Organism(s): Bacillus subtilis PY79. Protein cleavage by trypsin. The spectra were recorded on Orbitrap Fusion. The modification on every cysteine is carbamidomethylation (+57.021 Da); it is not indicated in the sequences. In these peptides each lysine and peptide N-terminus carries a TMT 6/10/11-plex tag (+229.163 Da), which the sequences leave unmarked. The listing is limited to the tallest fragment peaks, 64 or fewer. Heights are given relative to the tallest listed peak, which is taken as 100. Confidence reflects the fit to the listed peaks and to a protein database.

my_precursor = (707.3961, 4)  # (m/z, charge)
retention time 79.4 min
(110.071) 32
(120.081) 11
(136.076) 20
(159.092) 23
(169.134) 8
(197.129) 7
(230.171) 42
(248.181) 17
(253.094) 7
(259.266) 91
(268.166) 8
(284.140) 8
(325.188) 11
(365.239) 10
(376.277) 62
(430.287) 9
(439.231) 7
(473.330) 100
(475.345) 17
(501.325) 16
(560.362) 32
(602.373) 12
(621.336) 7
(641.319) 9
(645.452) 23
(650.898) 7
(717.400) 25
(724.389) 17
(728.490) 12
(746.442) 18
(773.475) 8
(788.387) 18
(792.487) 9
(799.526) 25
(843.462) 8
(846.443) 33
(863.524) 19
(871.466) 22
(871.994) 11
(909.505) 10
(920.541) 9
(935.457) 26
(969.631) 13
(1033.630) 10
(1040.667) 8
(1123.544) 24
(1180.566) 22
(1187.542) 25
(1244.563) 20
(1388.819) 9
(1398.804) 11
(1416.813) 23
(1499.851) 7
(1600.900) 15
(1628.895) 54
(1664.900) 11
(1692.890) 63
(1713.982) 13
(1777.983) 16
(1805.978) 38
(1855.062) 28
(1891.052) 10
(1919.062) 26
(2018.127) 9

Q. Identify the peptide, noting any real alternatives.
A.
- SLATNEVNKM[+15.9949]EILYWSPK | 0.99

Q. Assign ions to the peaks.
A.
immonium Y	136.076
immonium W	159.092
whole tag	230.171
y1	376.277
b2	430.287
y2	473.330
b3	501.325
y3	560.362
b4	602.373
y4	746.442
y5	909.505
b9-NH3	1398.804

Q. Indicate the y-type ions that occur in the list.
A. y1, y2, y3, y4 and y5.

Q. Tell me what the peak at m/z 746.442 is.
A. The signal at m/z 746.442 is annotated y4: the last 4 residues (WSPK), charge 1+.

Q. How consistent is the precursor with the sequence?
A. m/z calculated: 707.3974. Resulting error: -1.9 ppm.

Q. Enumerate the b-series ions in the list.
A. b2, b3 and b4.